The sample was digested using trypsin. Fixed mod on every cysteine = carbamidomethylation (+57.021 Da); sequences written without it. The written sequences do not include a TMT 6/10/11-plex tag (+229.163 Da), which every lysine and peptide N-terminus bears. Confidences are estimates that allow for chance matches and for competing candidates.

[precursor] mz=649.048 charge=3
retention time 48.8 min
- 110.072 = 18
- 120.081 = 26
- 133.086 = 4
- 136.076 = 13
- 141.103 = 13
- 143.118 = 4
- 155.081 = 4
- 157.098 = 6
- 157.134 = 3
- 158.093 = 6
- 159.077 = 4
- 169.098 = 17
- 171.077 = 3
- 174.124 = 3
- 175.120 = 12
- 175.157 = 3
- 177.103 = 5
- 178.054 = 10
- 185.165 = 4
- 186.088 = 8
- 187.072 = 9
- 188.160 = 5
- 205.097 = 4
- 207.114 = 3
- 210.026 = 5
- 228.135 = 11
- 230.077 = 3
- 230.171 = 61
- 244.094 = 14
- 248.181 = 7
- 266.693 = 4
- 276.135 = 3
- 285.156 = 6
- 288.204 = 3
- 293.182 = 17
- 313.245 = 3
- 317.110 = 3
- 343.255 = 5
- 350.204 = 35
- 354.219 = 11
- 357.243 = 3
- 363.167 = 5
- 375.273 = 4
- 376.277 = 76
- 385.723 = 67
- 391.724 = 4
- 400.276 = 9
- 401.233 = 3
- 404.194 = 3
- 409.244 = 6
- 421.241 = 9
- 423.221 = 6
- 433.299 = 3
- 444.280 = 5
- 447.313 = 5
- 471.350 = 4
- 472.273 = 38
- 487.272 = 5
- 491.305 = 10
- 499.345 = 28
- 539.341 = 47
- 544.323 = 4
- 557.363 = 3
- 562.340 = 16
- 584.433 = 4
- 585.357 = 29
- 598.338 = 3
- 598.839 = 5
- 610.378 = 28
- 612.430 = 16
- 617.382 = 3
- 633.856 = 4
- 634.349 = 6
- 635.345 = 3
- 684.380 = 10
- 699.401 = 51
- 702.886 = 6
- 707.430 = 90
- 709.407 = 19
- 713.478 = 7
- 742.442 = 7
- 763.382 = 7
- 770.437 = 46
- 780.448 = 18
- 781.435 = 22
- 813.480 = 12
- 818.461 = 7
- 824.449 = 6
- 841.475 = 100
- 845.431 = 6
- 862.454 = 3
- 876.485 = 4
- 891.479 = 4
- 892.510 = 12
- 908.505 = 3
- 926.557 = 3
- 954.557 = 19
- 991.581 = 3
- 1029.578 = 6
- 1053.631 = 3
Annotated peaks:
376.277  y(1)
539.341  y(2)
610.378  y(3)
707.430  y(4)
354.219  y(4)^2
892.510  y(6)
991.581  y(7)
401.233  b(2)
472.273  b(3)
585.357  b(4)
699.401  b(5)
770.437  b(6)
841.475  b(7)
954.557  b(8)
1053.631  b(9)
818.461  y(5)-NH3
544.323  y(8)-NH3^2
824.449  b(7)-NH3
444.280  a(3)
557.363  a(4)
742.442  a(6)
813.480  a(7)
141.103  int. PA-CO
157.098  int. VG
158.093  int. NA-CO
169.098  int. PA
186.088  int. NA
228.135  int. LN
285.156  int. VGQ
136.076  imm. Y
230.171  whole tag
Putative peptide: NGALNAAIVGQPAYK [near certain]
Molecular formula: C82[13C]8H147N21[15N]2O24
Monoisotopic mass: 1944.1198 Da
Share of listed intensity explained: 56%
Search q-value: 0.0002
Residues the ladder does not order: N1-G2, G10-Q11